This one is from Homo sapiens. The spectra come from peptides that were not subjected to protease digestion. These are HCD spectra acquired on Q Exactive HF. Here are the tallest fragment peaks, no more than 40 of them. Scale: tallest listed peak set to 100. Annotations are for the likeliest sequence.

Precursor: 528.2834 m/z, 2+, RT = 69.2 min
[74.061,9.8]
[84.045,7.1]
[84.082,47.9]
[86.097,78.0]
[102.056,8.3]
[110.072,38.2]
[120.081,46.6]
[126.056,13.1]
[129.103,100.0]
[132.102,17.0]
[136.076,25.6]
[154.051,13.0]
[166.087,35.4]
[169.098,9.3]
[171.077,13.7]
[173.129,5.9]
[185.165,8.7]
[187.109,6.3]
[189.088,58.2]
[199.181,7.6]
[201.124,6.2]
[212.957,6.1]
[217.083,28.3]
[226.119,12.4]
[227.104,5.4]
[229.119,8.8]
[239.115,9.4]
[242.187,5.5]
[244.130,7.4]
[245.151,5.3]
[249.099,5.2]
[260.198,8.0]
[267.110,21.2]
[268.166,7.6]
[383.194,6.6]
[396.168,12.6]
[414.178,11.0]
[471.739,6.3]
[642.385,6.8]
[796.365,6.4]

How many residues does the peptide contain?
The peptide is 9 residues long.

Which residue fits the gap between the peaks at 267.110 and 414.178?
The peaks are 147.068 apart, matching phenylalanine (F) with residue mass 147.068.

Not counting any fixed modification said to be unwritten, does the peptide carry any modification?
None to report.

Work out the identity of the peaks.
mz,ion
132.102,y1 +L
260.198,y2 +K
642.385,y6
267.110,b2 +HE
414.178,b3 +F
796.365,b7
242.187,y2-18
249.099,b2-18
396.168,b3-18
239.115,a2
268.166,internal PGL
383.194,internal PGLD
84.045,E-18 immonium
84.082,K-17 immonium
86.097,L/I immonium
102.056,E immonium
110.072,H immonium
120.081,F immonium

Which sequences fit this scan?
* HEFPGLDKL - 0.99

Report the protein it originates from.
Dedicator of cytokinesis protein 3 (DOCK3, Q8IZD9), residues 1628 to 1636.

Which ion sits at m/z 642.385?
Peak at m/z 642.385, assigned y6: the last 6 residues (PGLDKL), charge 1+.

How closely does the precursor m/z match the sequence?
The calculated m/z equals 528.2796; accordingly, the error equals +7.1 ppm.